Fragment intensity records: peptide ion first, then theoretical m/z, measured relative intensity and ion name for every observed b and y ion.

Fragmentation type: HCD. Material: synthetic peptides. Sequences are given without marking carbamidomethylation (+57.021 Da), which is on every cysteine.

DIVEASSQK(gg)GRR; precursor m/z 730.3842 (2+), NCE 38
| 175.119 | 24 | (y1);
| 229.118 | 100 | (b2);
| 328.187 | 22 | (b3);
| 423.239 | 3 | (y6 2+);
| 457.229 | 13 | (b4);
| 466.755 | 6 | (y7 2+);
| 502.273 | 43 | (y8 2+);
| 528.266 | 4 | (b5);
| 566.794 | 10 | (y9 2+);
| 616.329 | 21 | (y10 2+);
| 630.379 | 2 | (y4);
| 672.871 | 73 | (y11 2+);
| 845.470 | 3 | (y6);
| 932.502 | 6 | (y7);
| 1003.539 | 7 | (y8);
| 1132.582 | 11 | (y9);
| 1231.650 | 4 | (y10);
| 1285.650 | 5 | (b11)

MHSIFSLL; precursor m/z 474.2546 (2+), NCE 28
| 132.102 | 100 | (y1);
| 245.186 | 20 | (y2);
| 269.107 | 25 | (b2);
| 352.165 | 9 | (b6 2+);
| 356.139 | 14 | (b3);
| 469.223 | 17 | (b4);
| 616.291 | 21 | (b5);
| 703.323 | 57 | (b6);
| 816.407 | 27 | (b7)

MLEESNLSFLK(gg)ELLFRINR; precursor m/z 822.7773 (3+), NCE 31
| 175.119 | 2 | (y1);
| 245.132 | 25 | (b2);
| 374.174 | 10 | (b3);
| 466.295 | 1 | (y7 2+);
| 503.217 | 3 | (b4);
| 530.817 | 1 | (y8 2+);
| 651.886 | 3 | (y9 2+);
| 708.428 | 5 | (y10 2+);
| 781.962 | 11 | (y11 2+);
| 825.478 | 41 | (y12 2+);
| 882.020 | 16 | (y13 2+);
| 939.041 | 22 | (y14 2+);
| 982.557 | 56 | (y15 2+);
| 1047.079 | 53 | (y16 2+);
| 1111.600 | 100 | (y17 2+);
| 1168.142 | 17 | (y18 2+)